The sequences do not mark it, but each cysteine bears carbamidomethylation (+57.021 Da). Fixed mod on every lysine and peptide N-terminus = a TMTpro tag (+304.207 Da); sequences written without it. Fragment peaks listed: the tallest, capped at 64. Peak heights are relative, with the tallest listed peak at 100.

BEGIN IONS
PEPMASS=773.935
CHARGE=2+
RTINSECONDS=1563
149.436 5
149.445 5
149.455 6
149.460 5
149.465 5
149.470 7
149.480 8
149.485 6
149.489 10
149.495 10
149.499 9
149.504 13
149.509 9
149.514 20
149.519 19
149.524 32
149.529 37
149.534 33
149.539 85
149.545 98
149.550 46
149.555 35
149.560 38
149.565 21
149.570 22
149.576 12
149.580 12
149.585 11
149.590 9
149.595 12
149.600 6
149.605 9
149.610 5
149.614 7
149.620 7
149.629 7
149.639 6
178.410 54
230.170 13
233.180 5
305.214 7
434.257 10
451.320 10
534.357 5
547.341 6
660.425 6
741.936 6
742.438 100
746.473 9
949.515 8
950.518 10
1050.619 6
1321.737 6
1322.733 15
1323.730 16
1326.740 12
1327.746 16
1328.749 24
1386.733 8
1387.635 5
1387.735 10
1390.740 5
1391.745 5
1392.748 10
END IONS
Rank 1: ELLSSDM[+15.9949]K - fairly high, 90%
Modified residues: oxidation on M7
Bond coverage: 5 of 7
Taxon: Homo sapiens
Precursor neutral mass: 1545.855 Da
Explained peaks:
- y1+, 451.320
- b1+, 434.257
- b2+, 547.341
- b3+, 660.425
- b6+, 949.515
- y2-CH4SO+, 534.357
- parent-CH4SO++, 741.936
- whole tag, 305.214

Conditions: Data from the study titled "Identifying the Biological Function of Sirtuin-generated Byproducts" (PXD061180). Origin (species): Homo sapiens. Recorded for this sample: strain: HCT116; material: cell lysate; extract: soluble fraction after 48-58 °C heat gradient; multiplexed treatments: water control, O-acetyl-ADP-ribose, ADP-ribose, nicotinamide, NAD, AMP (1 mM each). Cleaved with trypsin. Tandem mass spectra were obtained on Orbitrap Fusion Lumos by means of HCD fragmentation.